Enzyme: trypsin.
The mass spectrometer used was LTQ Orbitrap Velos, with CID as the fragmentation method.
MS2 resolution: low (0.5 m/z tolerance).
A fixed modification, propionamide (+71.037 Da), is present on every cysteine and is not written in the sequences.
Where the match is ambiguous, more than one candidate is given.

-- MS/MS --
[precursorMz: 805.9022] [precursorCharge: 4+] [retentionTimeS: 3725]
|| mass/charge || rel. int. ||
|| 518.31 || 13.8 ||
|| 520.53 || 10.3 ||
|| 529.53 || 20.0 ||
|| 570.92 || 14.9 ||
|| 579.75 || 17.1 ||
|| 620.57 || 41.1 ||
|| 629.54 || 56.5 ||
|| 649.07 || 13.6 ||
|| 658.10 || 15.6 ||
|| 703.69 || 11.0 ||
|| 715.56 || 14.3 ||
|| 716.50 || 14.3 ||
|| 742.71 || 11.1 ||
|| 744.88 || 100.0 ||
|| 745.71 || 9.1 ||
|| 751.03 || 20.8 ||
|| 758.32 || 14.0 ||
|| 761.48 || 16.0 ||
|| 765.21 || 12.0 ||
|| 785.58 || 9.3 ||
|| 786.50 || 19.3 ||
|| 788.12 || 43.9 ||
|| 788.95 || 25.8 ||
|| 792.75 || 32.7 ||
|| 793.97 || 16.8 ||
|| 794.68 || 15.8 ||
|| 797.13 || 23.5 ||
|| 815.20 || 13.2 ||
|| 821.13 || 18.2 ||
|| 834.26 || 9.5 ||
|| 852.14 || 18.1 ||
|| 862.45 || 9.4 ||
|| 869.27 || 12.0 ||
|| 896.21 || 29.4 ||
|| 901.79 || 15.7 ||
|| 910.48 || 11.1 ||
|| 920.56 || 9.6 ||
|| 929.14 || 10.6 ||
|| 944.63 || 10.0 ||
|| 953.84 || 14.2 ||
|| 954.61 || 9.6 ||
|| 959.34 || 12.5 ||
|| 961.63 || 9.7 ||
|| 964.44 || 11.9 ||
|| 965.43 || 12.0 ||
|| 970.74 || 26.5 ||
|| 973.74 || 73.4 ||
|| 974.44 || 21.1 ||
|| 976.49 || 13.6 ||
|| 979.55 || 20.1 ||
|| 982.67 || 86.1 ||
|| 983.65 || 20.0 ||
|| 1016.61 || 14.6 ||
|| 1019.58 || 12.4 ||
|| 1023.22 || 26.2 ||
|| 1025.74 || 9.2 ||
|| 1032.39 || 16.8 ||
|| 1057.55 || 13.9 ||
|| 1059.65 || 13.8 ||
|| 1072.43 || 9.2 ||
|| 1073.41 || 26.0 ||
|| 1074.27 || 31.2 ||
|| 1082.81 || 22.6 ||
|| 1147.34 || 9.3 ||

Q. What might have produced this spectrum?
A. VTRPNGGDLFTVGDAENITWTNTGSVGNSLK - confident, 99%

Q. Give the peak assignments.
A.
982.67  y19++
629.54  b12++
1082.81  y21++
751.03  b15++
979.55  b19++
761.48  y8
715.56  b14++
1057.55  b10
518.31  y5
976.49  y10
910.48  b9
929.14  b18++
862.45  y9
1072.43  b20++

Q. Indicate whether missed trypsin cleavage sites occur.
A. None.

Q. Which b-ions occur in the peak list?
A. b9, b10, b12, b14, b15, b18, b19 and b20.